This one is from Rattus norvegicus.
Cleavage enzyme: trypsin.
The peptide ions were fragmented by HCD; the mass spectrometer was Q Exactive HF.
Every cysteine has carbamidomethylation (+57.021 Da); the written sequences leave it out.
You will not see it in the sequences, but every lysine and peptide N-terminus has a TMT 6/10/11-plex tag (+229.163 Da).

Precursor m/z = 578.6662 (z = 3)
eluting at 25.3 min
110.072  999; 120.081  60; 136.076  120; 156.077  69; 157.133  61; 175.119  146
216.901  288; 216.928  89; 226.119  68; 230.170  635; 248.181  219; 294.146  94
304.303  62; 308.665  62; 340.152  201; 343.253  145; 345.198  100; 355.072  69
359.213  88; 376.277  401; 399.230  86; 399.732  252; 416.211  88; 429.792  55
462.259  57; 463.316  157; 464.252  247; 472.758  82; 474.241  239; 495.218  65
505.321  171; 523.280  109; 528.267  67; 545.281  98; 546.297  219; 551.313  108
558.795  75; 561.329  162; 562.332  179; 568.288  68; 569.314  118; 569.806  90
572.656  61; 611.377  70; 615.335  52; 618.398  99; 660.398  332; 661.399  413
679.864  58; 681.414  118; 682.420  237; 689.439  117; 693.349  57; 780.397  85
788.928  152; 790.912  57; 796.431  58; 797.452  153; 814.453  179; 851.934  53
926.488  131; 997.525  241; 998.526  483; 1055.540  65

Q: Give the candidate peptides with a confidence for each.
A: DRDSQITAIEK (very high)

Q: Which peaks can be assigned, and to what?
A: 376.277 (y1), 505.321 (y2), 618.398 (y3), 689.439 (y4), 345.198 (b1), 308.665 (b3(2+)), 416.211 (b5(2+)), 472.758 (b6(2+)), 523.280 (b7(2+)), 558.795 (b8(2+)), 615.335 (b9(2+)), 679.864 (b10(2+)), 551.313 (y8-NH3(2+)), 926.488 (b6-H2O), 572.656 (prec-H2O(3+)), 230.170 (cleaved tag)

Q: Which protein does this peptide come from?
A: RNA polymerase II-associated factor 1 homolog (Paf1, Q4V886), residues 171 to 181.

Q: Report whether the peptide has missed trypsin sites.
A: Uncut after R2; total 1.

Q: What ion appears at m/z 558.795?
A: m/z 558.795 is assigned as b8(2+), that is, the first 8 residues (DRDSQITA), charge 2+.